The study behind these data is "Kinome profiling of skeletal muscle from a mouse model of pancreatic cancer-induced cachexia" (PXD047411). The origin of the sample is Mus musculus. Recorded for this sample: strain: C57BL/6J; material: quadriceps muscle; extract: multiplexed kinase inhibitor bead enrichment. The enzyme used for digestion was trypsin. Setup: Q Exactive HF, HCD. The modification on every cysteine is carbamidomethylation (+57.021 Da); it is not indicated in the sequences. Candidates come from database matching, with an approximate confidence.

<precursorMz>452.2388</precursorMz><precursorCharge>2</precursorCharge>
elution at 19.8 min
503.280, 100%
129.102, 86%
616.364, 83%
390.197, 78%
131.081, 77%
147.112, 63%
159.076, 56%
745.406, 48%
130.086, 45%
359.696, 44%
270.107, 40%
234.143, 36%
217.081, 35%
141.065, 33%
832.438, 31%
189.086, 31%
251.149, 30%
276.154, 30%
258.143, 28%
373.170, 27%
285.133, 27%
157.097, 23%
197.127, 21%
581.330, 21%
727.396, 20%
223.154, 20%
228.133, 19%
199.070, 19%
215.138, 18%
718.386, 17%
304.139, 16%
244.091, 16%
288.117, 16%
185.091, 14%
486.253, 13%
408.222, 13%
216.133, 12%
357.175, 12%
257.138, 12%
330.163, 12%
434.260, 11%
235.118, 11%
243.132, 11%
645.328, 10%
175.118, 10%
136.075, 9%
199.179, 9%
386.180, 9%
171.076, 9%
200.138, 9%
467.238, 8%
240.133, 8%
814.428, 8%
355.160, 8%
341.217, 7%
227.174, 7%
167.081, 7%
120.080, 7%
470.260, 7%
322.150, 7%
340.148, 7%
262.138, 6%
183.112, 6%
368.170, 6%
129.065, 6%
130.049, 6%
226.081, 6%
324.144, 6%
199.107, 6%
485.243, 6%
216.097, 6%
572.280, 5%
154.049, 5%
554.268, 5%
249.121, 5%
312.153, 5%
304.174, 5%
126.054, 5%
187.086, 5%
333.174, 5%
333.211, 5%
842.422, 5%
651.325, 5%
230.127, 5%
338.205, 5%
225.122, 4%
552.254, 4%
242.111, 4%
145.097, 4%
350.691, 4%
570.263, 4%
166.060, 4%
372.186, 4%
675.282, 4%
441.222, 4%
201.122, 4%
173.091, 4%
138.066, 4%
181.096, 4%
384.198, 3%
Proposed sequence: ASEILNEK
Confidence: 99%
Also possible: none close
PTMs: none; Chemical formula: C38H66N10O15; Precursor error: -8.7 ppm; Intensity explained: 66%; Bonds covered: 7 of 7; Source protein: Nebulin (Neb, A0A571BF58); Organism: Mus musculus
Fragment assignments: y1+ = 147.112 | y2+ = 276.154 | y3+ = 390.197 | y4+ = 503.280 | y5+ = 616.364 | y6+ = 745.406 | y7+ = 832.438 | b2+ = 159.076 | b3+ = 288.117 | y1-H2O+ = 129.102 | y1-NH3+ = 130.086 | y2-H2O+ = 258.143 | y3-H2O+ = 372.186 | y3-NH3+ = 373.170 | y4-NH3+ = 486.253 | y6-H2O+ = 727.396 | y7-H2O+ = 814.428 | b2-H2O+ = 141.065 | b3-H2O+ = 270.107 | a2+ = 131.081 | internal SE-CO = 189.086 | internal SE-H2O = 199.070 | internal IL-CO = 199.179 | internal LN-CO = 200.138 | internal EI-CO = 215.138 | internal NE-CO = 216.097 | internal SE = 217.081 | internal EI-H2O = 225.122 | internal NE-H2O = 226.081 | internal IL = 227.174 | internal LN = 228.133 | internal EI = 243.132 | internal NE = 244.091 | internal SEI-H2O = 312.153 | internal SEI = 330.163 | internal ILN = 341.217 | internal LNE = 357.175 | internal EILN = 470.260